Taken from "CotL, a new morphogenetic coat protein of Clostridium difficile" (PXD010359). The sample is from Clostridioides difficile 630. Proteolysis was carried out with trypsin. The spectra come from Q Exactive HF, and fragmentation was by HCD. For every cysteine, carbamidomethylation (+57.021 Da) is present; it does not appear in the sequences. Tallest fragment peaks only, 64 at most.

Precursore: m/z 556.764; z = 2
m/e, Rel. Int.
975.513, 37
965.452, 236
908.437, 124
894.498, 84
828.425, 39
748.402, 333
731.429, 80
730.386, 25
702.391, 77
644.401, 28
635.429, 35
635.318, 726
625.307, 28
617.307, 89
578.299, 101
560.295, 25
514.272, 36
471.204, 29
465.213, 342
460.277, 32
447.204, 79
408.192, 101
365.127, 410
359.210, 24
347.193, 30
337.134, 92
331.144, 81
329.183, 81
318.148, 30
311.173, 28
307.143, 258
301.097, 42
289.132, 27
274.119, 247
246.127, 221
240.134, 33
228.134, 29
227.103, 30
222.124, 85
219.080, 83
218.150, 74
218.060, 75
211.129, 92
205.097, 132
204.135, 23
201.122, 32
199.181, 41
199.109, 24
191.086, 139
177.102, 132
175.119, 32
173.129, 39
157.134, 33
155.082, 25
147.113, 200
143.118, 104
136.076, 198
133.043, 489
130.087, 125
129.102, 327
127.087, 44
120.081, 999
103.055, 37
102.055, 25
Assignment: FGCLGLGTCK [very strong]
PTMs: only the fixed ones | Formula: C47H77N13O14S2 | Theoretical neutral mass: 1111.5154 Da | Intensity explained: 71% | Source protein: Ion-translocating oxidoreductase complex subunit B (rnfB, Q18B01)
Fragment ions:
* 120.081 = Imm-F
* 129.102 = y1-H2O
* 130.087 = y1-NH3
* 133.043 = Imm-C(cam)
* 147.113 = y1
* 177.102 = a2
* 205.097 = b2
* 218.060 = GC internal
* 228.134 = GLG internal
* 289.132 = y2-H2O
* 307.143 = y2
* 329.183 = GLGT internal
* 331.144 = GCL internal
* 337.134 = a3
* 365.127 = b3
* 408.192 = y3
* 447.204 = y4-H2O
* 465.213 = y4
* 578.299 = y5
* 617.307 = y6-H2O
* 635.318 = y6
* 730.386 = y7-H2O
* 748.402 = y7
* 908.437 = y8
* 965.452 = y9